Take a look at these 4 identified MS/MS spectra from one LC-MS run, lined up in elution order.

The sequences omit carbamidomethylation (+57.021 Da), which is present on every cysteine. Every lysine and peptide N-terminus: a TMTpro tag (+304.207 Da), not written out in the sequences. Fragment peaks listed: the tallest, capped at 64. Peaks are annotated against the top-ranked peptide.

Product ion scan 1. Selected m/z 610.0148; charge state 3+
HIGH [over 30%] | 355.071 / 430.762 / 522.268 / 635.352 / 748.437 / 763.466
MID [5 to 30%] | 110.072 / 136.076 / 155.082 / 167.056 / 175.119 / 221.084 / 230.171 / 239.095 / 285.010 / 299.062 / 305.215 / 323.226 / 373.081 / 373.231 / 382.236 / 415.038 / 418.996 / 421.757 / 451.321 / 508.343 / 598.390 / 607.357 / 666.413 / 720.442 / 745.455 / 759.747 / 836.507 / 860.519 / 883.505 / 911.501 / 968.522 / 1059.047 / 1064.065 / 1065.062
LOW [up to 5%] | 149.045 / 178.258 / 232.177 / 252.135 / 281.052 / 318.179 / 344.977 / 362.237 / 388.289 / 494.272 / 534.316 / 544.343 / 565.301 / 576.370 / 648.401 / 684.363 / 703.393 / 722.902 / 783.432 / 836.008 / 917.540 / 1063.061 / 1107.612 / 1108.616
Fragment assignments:
* 451.321 = y1
* 508.343 = y2
* 666.413 = y4
* 763.466 = y5
* 382.236 = y5^2
* 860.519 = y6
* 430.762 = y6^2
* 917.540 = y7
* 362.237 = b1
* 522.268 = b2
* 635.352 = b3
* 748.437 = b4
* 911.501 = b5
* 968.522 = b6
* 648.401 = y4-H2O
* 745.455 = y5-H2O
* 373.231 = y5-H2O^2
* 421.757 = y6-H2O^2
* 494.272 = a2
* 607.357 = a3
* 720.442 = a4
* 883.505 = a5
* 155.082 = internal GP
* 252.135 = internal GPP
* 136.076 = imm Y
* 305.215 = tag ion
Best match: GCLLYGPPGTGK [secure, 99%]

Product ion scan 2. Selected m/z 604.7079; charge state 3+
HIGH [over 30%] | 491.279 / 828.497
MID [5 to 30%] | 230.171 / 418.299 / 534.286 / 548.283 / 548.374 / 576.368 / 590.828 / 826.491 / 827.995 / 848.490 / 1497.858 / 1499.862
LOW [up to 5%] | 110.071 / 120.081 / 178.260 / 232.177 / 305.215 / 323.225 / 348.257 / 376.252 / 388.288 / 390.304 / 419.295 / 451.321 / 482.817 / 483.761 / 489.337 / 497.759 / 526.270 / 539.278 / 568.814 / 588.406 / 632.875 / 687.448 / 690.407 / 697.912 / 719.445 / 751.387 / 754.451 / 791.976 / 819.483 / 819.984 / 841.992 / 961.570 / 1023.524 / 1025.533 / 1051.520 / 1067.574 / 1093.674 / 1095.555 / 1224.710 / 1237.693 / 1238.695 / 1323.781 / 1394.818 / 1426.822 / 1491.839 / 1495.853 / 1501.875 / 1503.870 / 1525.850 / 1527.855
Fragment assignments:
* 451.321 = y1
* 548.374 = y2
* 482.817 = y5^2
* 1093.674 = y6
* 1224.710 = y7
* 1323.781 = y8
* 1394.818 = y9
* 697.912 = y9^2
* 418.299 = b1
* 489.337 = b2
* 588.406 = b3
* 719.445 = b4
* 848.490 = b5
* 961.570 = b6
* 632.875 = b8^2
* 687.448 = y3-NH3
* 390.304 = a1
* 120.081 = imm F
* 305.215 = tag ion
Best match: IAVMELFRPK [secure, 99%]

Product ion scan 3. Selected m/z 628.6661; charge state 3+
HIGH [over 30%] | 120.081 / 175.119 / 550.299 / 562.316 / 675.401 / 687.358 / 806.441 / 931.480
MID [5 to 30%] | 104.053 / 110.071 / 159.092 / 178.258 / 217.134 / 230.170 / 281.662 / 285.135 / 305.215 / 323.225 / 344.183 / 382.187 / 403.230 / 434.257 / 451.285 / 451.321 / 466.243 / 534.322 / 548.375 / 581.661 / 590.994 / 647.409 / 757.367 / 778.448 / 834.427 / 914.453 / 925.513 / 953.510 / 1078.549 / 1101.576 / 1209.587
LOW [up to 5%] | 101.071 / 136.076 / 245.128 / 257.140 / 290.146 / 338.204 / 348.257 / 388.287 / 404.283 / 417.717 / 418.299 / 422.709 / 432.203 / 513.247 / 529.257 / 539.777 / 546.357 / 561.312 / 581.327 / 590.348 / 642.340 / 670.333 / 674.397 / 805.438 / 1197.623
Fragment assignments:
* 175.119 = y1
* 290.146 = y2
* 403.230 = y3
* 550.299 = y4
* 687.358 = y5
* 344.183 = y5^2
* 834.427 = y6
* 417.717 = y6^2
* 931.480 = y7
* 466.243 = y7^2
* 1078.549 = y8
* 539.777 = y8^2
* 1209.587 = y9
* 434.257 = b1
* 562.316 = b2
* 675.401 = b3
* 806.441 = b4
* 953.510 = b5
* 1197.623 = b7
* 670.333 = y5-NH3
* 914.453 = y7-NH3
* 534.322 = a2
* 647.409 = a3
* 778.448 = a4
* 925.513 = a5
* 217.134 = internal FP-CO
* 245.128 = internal FP
* 257.140 = internal FH-CO
* 285.135 = internal FH
* 382.187 = internal PFH
* 432.203 = internal FHF
* 513.247 = internal HFLD
* 529.257 = internal FPFH
* 642.340 = internal PFHFL
* 757.367 = internal PFHFLD
* 101.071 = imm Q
* 104.053 = imm M
* 110.071 = imm H
* 120.081 = imm F
* 305.215 = tag ion
Best match: EQLMFPFHFLDR [secure, 99%]

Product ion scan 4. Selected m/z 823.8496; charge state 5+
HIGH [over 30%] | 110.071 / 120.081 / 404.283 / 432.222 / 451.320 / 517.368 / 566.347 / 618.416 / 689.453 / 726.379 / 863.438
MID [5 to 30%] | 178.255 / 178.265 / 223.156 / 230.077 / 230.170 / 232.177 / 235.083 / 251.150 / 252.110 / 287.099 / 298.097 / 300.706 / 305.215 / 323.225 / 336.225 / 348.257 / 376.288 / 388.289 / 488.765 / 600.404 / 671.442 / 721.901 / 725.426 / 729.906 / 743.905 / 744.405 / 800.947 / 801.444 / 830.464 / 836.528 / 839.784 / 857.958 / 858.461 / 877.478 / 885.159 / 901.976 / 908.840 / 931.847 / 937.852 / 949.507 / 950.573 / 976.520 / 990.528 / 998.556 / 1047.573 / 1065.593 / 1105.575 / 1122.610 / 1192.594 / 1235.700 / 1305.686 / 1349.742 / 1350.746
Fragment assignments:
* 451.320 = y1
* 566.347 = y2
* 726.379 = y3
* 863.438 = y4
* 432.222 = y4^2
* 976.520 = y5
* 488.765 = y5^2
* 1105.575 = y6
* 1192.594 = y7
* 1305.686 = y8
* 404.283 = b1
* 517.368 = b2
* 618.416 = b3
* 689.453 = b4
* 836.528 = b5
* 950.573 = b6
* 1065.593 = b7
* 1122.610 = b8
* 1235.700 = b9
* 1349.742 = b10
* 743.905 = b11^2
* 857.958 = b13^2
* 600.404 = b3-H2O
* 671.442 = b4-H2O
* 1047.573 = b7-H2O
* 949.507 = b15-NH3^2
* 376.288 = a1
* 223.156 = internal HL-CO
* 230.077 = internal ND
* 251.150 = internal HL
* 252.110 = internal NH
* 287.099 = internal NDG
* 298.097 = internal HC
* 110.071 = imm H
* 120.081 = imm F
* 305.215 = tag ion
* 744.405 = b11^2 M+1
* 858.461 = b13^2 M+1
* 1350.746 = b10 M+1
Best match: VITAFNDGLNHLDSLKGTFASLSELHCDK [secure, 99%]

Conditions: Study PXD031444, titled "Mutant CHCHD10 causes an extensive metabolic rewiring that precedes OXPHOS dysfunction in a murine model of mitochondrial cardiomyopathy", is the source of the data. Origin (species): Mus musculus. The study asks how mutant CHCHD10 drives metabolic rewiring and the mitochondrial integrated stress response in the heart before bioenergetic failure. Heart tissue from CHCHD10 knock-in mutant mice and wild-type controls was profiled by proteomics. Conditions of this sample: material: heart. Digested with trypsin. Measured on Orbitrap Fusion Lumos (HCD).